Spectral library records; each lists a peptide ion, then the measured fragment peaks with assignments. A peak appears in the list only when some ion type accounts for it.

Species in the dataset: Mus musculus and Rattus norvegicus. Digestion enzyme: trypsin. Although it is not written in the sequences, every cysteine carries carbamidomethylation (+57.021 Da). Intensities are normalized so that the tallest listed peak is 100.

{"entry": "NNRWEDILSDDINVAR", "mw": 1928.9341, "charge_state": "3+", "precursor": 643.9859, "msms": [[175.119,15,"y1"],[201.123,20,"LS internal"],[246.156,6,"y2"],[318.092,6,"SDD internal"],[408.173,7,"b6 2+"],[459.265,25,"y4"],[572.354,28,"y5"],[687.381,24,"y6"],[700.314,7,"b5"],[798.322,10,"b6-NH3"],[802.406,26,"y7"],[815.340,100,"b6"],[878.410,6,"b15 2+"],[889.436,85,"y8"],[900.430,7,"a7"],[928.425,46,"b7"],[1002.517,15,"y9"],[1041.503,9,"b8"]]}
Confidence: 0.99

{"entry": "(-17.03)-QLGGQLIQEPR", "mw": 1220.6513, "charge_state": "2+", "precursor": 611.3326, "msms": [[101.071,33,"Q immonium"],[102.055,21,"E immonium"],[175.119,61,"y1"],[197.128,21,"a2"],[225.122,21,"b2"],[243.109,62,"GGQ internal"],[272.172,88,"y2"],[282.144,18,"b3"],[311.171,20,"a4"],[339.166,30,"b4"],[356.191,41,"LGGQ internal"],[401.214,26,"y3"],[467.225,90,"b5"],[529.273,100,"y4"],[580.310,43,"b6"],[642.357,100,"y5"],[755.437,71,"y6"]]}
Confidence: 0.99